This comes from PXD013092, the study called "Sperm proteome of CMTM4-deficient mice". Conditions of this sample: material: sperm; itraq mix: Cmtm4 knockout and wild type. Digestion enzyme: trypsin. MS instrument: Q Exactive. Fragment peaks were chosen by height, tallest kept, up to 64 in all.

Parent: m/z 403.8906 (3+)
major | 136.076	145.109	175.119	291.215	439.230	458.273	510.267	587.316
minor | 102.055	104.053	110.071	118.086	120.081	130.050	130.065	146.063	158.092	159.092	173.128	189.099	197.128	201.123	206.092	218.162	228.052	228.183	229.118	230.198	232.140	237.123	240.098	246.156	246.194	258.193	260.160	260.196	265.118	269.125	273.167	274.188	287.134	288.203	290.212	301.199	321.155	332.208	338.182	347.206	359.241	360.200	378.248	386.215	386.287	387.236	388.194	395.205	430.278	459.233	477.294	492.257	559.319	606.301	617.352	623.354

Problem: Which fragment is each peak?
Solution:
m/z 175.119: y1+
m/z 145.109: intact tag
m/z 587.316: b4+
m/z 458.273: b3+
m/z 510.267: y4+
m/z 136.076: Imm-Y
m/z 439.230: y3+
m/z 387.236: b2+
m/z 158.092: y1-NH3+
m/z 492.257: y4-H2O+
m/z 258.193: b1+
m/z 338.182: y2+
m/z 237.123: int(TY-CO)
m/z 321.155: y2-NH3+
m/z 102.055: Imm-E
m/z 230.198: a1+
m/z 559.319: a4+
m/z 623.354: y5+
m/z 359.241: a2+
m/z 430.278: a3+
m/z 265.118: int(TY)

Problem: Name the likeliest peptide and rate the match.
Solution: (+144.10)-LEAEIATYR (99%)

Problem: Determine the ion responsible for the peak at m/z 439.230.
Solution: Ion: y3+. m/z: 439.230. Corresponds to the last 3 residues (TYR), charge 1+.

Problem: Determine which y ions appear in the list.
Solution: y1, y2, y3, y4 and y5.

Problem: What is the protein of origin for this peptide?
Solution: Keratin, type I cytoskeletal 18 (Krt18, P05784), residues 366 to 374.

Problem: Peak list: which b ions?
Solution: b1, b2, b3 and b4.